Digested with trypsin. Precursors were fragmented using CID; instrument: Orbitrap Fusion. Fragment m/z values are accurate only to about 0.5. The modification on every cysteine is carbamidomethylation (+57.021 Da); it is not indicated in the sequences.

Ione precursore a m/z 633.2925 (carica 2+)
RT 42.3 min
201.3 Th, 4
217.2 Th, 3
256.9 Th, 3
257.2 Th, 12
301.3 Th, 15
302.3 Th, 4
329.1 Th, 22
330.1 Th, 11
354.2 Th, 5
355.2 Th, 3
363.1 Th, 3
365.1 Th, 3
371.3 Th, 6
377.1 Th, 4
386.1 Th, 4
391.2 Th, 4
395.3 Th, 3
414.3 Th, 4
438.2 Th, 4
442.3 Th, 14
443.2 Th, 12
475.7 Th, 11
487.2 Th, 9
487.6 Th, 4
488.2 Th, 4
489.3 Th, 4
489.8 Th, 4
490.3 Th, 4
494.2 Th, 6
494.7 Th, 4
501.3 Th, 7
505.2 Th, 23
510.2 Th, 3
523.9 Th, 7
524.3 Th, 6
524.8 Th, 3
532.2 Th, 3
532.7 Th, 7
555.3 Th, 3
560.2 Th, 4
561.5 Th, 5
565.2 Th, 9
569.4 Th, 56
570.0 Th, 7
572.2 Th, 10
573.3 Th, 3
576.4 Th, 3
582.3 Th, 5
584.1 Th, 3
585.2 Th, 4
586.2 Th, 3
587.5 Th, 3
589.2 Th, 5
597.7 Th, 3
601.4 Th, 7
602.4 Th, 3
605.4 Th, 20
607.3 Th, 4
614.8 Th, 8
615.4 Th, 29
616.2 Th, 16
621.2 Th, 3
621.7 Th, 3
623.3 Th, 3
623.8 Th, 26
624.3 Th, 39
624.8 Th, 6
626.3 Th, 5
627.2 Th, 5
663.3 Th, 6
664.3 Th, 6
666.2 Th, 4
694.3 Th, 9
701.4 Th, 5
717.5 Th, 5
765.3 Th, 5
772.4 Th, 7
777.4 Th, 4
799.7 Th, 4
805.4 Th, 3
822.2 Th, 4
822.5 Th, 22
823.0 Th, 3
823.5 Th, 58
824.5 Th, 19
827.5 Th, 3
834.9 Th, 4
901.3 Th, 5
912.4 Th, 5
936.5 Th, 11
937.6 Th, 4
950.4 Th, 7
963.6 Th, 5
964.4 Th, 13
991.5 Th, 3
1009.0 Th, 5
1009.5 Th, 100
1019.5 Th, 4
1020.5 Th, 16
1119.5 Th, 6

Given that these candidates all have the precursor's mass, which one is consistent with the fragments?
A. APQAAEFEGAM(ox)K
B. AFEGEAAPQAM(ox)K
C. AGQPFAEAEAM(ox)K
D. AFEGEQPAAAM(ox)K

C = AGQPFAEAEAM(ox)K.

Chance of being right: 99%
Explained peaks: b3 257.2 | b4 354.2 | y3 365.1 | y4 494.2 | b5 501.3 | y9^2+ 505.2 | b6-NH3 555.3 | y5 565.2 | y10^2+ 569.4 | b6 572.2 | b6 isotope 573.3 | p-H2O^2+ 624.3 | y6 694.3 | b7 701.4 | y7 765.3 | b8 772.4 | y8 912.4 | y9-H2O 991.5 | y9 1009.5